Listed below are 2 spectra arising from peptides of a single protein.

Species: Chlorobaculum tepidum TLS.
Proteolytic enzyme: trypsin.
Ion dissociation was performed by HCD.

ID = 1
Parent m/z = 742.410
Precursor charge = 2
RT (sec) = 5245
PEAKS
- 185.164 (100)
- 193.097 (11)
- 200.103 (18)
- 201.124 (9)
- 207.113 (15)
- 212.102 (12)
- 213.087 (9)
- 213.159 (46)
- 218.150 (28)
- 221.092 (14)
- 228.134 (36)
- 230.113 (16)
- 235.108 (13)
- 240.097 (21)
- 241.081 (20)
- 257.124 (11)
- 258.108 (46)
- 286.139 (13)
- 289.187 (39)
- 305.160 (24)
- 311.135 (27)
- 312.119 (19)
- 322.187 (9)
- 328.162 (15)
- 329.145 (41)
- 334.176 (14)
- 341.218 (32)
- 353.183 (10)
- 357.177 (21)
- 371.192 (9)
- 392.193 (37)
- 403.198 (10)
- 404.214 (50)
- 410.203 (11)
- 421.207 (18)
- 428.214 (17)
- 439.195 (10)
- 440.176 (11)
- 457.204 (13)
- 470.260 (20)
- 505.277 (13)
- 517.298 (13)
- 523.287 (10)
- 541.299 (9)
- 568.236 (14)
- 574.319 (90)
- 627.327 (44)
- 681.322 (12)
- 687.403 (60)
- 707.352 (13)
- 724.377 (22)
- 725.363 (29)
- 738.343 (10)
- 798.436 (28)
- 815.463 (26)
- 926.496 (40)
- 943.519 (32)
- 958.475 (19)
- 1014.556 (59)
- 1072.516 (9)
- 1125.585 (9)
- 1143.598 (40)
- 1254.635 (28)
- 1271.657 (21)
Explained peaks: {"185.164": "a2", "574.319": "y6", "687.403": "y7", "1014.556": "y10", "404.214": "y4", "258.108": "QE internal", "213.159": "b2", "627.327": "y12-H2O++", "329.145": "QEA internal", "1143.598": "y11", "926.496": "y9-NH3", "289.187": "y3", "228.134": "VQ internal", "943.519": "y9", "341.218": "b3", "798.436": "y8-NH3", "1254.635": "y12-NH3", "218.150": "y2", "311.135": "QEA-H2O internal", "815.463": "y8", "1271.657": "y12", "357.177": "VQE internal", "240.097": "QE-H2O internal", "470.260": "b4", "200.103": "AQ internal", "428.214": "VQEA internal", "230.113": "QE-CO internal", "328.162": "AQQ internal", "457.204": "QEAQ internal", "517.298": "y5", "286.139": "GID internal", "257.124": "QQ internal", "523.287": "b5-H2O", "1125.585": "y11-H2O", "371.192": "IDAA internal", "541.299": "b5", "201.124": "y2-NH3"}
Leading candidate: IVQEAQQLGIDAAK
Confidence in the match: firm

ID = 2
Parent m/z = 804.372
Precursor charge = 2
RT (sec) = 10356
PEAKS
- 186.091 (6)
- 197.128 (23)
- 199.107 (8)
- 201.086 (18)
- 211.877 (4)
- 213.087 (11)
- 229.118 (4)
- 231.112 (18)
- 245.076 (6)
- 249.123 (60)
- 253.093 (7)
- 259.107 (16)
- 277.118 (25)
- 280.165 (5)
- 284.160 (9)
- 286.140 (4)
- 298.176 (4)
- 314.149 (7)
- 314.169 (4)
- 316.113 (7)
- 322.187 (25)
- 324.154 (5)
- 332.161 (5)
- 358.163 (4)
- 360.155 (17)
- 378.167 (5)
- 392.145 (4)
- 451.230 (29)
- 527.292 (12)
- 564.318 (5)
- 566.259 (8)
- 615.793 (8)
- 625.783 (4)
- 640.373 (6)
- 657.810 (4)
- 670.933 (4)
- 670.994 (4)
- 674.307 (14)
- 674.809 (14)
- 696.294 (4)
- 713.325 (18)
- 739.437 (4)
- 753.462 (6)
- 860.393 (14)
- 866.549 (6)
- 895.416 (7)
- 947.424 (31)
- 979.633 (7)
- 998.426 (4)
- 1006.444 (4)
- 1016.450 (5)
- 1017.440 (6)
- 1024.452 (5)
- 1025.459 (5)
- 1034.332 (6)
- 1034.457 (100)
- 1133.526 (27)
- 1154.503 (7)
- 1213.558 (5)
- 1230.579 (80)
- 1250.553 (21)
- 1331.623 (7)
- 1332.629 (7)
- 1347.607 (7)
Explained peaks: {"1034.457": "y8", "1230.579": "y10", "249.123": "a2", "947.424": "y7", "451.230": "y3", "1133.526": "y9", "277.118": "b2", "322.187": "y2", "197.128": "PV internal", "713.325": "y5", "360.155": "b3-H2O", "259.107": "b2-H2O", "860.393": "y6", "284.160": "PVS internal", "615.793": "y10++", "566.259": "y4", "199.107": "TP internal", "1332.629": "y11 13C", "895.416": "b8", "1331.623": "y11", "245.076": "DE internal", "1017.440": "y8-NH3", "378.167": "b3", "1016.450": "y8-H2O", "1213.558": "y10-NH3", "280.165": "TPV-H2O internal", "696.294": "y5-NH3", "298.176": "TPV internal", "392.145": "FDE internal"}
Leading candidate: EFTPVSSFFDEFR
Confidence in the match: firm

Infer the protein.
Aminopeptidase P (pepP, Q8KC18).

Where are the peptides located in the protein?
EFTPVSSFFDEFR (124-136), IVQEAQQLGIDAAK (254-267).

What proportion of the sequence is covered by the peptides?
The peptides cover 27 of the 364 residues, i.e. 7%.